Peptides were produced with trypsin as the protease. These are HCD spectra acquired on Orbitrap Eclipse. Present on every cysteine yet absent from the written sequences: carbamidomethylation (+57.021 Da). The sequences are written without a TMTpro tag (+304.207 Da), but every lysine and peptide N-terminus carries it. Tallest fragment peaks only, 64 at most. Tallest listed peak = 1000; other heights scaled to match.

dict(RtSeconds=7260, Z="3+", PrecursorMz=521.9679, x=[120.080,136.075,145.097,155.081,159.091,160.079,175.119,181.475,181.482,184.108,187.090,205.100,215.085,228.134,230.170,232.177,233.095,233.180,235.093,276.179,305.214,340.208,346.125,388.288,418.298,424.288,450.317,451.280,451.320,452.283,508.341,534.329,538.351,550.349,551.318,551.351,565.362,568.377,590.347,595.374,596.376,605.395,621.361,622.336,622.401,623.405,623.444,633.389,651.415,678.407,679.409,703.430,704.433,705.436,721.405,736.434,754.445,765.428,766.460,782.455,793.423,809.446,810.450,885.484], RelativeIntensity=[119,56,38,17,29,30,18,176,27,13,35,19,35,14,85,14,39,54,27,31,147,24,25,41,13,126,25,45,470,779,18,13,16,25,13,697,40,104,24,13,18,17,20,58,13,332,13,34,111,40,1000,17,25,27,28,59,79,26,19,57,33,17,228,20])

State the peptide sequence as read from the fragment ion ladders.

The precursor at m/z 521.9679 with charge 3+ has a neutral mass of 1562.882 Da.

For the y series, read from the C-terminus and start from water plus a proton (19.018):
y1 451.320: +432.302 = K(+304.21)
y3 623.405: +172.085 = a gap, perhaps A + T
y4 754.445: +131.040 = M
y5 885.484: +131.039 = M
Intact peptide (MH+) less the final y ion: 678.41 = a gap, left open

Start at 1.007 (a proton) and follow the b series from the N-terminus:
b1 452.283: +451.276 = F with the terminal +304.21
b2 551.351: +99.068 = V
b3 679.409: +128.058 = Q
b4 810.450: +131.041 = M

These steps get as far as FVQMM[gap 172.085]K, leaving the gaps open.

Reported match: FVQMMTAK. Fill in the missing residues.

TA accounts for the 172.085 gap (calc. 172.085).
Calculated mass 1562.881 Da; observed 1562.882 Da.

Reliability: 0.99
Peaks accounted for: 451.320: y1+, 623.405: y3+, 754.445: y4+, 885.484: y5+, 452.283: b1+, 551.351: b2+, 679.409: b3+, 810.450: b4+, 605.395: y3-H2O+, 736.434: y4-H2O+, 793.423: b4-NH3+, 424.288: a1+, 651.415: a3+, 782.455: a4+, 205.100: internal-MT-CO, 215.085: internal-MT-H2O, 228.134: internal-VQ, 233.095: internal-MT, 120.080: immonium F, 305.214: tag ion